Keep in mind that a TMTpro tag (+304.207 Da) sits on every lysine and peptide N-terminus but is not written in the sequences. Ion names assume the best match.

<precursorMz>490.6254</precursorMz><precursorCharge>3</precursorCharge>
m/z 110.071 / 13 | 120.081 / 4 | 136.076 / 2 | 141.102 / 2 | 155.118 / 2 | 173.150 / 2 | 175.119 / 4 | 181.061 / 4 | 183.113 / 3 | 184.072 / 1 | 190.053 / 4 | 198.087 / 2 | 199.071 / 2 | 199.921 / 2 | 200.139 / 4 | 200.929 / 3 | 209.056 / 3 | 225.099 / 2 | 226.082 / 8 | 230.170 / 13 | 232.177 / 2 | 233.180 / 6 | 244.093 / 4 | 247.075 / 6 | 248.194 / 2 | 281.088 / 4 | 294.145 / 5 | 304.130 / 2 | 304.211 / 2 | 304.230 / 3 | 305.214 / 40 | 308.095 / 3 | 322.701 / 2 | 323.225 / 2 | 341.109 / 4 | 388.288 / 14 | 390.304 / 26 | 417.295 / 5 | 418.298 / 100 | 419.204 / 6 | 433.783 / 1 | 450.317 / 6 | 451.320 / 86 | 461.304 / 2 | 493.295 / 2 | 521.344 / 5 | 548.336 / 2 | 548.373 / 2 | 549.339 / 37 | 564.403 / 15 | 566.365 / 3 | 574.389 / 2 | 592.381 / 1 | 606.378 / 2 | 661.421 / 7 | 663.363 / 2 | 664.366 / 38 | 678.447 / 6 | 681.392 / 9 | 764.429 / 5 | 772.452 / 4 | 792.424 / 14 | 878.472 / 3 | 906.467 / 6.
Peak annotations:
mz,ion
244.093,internal DQ
247.075,internal MD
305.214,intact tag
390.304,a1
418.298,b1
451.320,y1
521.344,a2
549.339,b2
564.403,y2
661.421,y3-NH3
664.366,b3
678.447,y3
764.429,a4
792.424,b4
878.472,a5
906.467,b5
Candidates:
1) LMDQNLK, probability 99%
Mods: only the fixed ones | Neutral mass: 1468.854 Da | Order not fixed by the main ion series: none

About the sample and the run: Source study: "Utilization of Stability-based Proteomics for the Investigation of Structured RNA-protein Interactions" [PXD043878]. The sample comes from Homo sapiens. The sample: strain: LNCaP; material: nuclear lysate. The protease here was trypsin. Instrument: Orbitrap Exploris 480; fragmentation: HCD.